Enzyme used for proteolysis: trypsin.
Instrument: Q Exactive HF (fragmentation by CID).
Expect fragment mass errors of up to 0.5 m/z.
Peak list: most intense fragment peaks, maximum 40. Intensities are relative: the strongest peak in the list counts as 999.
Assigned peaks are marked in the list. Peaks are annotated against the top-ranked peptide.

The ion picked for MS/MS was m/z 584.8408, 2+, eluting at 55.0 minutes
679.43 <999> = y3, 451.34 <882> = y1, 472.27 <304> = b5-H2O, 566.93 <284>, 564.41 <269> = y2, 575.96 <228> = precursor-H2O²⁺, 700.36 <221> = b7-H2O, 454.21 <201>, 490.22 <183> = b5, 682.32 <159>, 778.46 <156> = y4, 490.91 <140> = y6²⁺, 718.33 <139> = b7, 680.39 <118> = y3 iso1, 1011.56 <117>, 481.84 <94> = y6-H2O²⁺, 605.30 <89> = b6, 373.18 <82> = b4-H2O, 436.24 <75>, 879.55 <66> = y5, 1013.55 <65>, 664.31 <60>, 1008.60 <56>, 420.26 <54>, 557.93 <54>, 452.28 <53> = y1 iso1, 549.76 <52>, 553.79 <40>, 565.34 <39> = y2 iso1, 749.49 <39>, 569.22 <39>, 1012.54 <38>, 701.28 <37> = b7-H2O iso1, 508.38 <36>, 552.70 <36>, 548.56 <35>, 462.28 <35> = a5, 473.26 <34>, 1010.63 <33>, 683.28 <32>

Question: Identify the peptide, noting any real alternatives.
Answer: TSTTVDLK[+304.2071] (confidence 99%)

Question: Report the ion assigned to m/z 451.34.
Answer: For m/z 451.34, the assignment is y1: the last residue (K), charge 1+.

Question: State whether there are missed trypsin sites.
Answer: None were missed.

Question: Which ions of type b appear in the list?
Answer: b5, b6 and b7.

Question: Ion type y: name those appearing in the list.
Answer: y1, y2, y3, y4, y5 and y6.